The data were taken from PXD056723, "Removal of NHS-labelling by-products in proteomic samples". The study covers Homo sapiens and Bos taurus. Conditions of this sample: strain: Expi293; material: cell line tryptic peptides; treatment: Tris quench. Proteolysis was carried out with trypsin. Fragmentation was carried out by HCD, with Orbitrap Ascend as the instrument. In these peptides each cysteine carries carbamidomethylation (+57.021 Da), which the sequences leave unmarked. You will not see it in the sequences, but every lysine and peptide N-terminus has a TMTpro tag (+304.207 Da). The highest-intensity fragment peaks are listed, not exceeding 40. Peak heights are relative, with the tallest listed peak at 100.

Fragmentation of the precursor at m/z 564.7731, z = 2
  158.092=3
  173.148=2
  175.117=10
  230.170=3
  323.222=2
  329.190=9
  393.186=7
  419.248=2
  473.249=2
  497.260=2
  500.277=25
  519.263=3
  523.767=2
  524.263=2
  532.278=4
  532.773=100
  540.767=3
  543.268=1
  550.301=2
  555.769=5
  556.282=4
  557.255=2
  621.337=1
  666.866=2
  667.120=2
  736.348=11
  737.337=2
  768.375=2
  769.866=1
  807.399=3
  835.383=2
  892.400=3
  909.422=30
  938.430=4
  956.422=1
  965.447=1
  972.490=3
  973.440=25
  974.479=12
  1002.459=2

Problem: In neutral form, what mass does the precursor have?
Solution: 1127.532 Da, the result of (m/z minus 1.00728) times 2.

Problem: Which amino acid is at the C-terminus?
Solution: Arginine [R].

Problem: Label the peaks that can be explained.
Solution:
m/z 175.117: y1
m/z 393.186: y3
m/z 419.248: b1
m/z 550.301: b2
m/z 621.337: b3
m/z 736.348: b4
m/z 807.399: b5
m/z 158.092: y1-17
m/z 329.190: y3-64
m/z 532.278: b2-18
m/z 532.773: p-64^2
m/z 555.769: p-18^2

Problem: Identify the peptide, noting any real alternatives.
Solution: NMADAM[Oxidation]R [very strong]